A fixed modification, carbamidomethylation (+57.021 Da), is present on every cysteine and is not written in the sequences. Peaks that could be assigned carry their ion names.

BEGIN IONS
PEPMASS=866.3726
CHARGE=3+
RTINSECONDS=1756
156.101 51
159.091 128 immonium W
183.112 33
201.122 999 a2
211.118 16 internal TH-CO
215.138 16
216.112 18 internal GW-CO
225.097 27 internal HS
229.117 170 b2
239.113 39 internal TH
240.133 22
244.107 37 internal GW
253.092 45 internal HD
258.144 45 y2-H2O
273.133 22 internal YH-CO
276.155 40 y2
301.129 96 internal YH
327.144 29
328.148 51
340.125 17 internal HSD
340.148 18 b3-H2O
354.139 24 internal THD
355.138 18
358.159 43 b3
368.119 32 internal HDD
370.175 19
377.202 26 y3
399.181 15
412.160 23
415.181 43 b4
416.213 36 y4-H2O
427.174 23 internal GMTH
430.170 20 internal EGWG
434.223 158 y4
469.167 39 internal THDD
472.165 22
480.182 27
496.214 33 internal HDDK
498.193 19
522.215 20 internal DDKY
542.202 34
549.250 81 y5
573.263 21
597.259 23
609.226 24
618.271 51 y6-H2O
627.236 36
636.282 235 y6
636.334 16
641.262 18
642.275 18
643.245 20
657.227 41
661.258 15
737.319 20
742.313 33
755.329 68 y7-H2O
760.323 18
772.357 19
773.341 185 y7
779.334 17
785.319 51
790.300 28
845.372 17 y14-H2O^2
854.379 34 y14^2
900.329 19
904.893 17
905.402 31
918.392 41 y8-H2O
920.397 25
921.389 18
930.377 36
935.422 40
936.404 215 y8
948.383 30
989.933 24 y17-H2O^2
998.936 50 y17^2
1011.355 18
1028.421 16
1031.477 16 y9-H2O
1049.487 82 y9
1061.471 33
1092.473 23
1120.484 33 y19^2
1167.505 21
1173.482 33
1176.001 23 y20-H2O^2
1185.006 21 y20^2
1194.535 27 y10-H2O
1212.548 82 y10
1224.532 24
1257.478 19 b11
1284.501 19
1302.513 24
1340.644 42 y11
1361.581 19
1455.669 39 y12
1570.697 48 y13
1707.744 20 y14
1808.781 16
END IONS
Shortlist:
#1 DIEGWGMTHDDKYIYHSDGTEK | 99%
Modified residues: none
Share of listed intensity explained: 74%
Bonds covered: 17 of 21
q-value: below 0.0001
Protein match: Glutamine cyclotransferase (Fjoh_4569, A5FB48)
Location: 221-242
Order not fixed by the main ion series: D1-I2, G6-T8, E21-K22

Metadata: Taxon: Flavobacterium johnsoniae UW101. Peptides were generated by digestion with trypsin. Instrument = Orbitrap Fusion Lumos.